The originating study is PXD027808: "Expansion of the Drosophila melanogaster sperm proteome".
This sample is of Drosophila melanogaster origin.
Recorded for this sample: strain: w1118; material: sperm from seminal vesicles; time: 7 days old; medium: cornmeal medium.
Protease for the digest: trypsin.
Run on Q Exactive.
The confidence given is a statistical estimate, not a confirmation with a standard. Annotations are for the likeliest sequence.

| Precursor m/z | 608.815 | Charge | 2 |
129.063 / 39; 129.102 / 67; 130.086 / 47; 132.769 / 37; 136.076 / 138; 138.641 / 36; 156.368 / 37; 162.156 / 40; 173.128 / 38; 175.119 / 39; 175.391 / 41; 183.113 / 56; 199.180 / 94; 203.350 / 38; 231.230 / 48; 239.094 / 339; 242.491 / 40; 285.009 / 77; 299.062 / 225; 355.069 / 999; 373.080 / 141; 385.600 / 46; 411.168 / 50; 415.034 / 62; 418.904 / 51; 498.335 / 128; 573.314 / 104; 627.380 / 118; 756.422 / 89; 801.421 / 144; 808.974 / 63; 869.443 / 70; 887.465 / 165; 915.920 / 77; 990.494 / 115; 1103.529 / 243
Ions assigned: 175.12 -> y1+, 498.34 -> y4+, 627.38 -> y5+, 756.42 -> y6+, 887.47 -> y7+, 1103.53 -> y9+, 869.44 -> y7-H2O+, 183.11 -> b2-H2O+, 173.13 -> a2+
Candidate: ISEMEEPLLR (confidence 99%)
Formula: C52H89N13O18S | Intensity explained: 23% | Cleavages seen: 6 of 9 | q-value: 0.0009 | Protein: Male fertility factor kl3 (kl-3, A8Y5B7) | Order not shown by the fragments: S2-E3, P7-L9